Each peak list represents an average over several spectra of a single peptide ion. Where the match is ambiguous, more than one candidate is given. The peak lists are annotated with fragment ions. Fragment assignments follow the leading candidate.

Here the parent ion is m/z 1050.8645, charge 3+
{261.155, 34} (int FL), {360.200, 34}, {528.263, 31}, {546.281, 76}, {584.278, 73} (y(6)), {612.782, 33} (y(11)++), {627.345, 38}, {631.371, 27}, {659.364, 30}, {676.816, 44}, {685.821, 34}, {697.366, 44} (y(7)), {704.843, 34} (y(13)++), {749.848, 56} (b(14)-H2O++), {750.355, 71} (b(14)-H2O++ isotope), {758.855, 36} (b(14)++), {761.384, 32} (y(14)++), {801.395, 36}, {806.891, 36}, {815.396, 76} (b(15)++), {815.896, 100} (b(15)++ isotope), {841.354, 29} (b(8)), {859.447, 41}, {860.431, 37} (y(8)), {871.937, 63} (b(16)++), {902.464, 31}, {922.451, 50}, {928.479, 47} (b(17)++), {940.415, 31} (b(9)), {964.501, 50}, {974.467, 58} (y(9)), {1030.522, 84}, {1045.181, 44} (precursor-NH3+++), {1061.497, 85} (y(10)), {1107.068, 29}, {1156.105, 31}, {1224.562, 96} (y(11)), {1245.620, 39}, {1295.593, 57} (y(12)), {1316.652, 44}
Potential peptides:
1. VGSSNMQHVTQLSFLLLAYSNYLSHAGGR (prob. 0.90)
Modified residues: none
Share of listed intensity explained: 59%
Bond coverage: 12 of 28

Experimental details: Sample: Zea mays. Fragmentation was done with CID.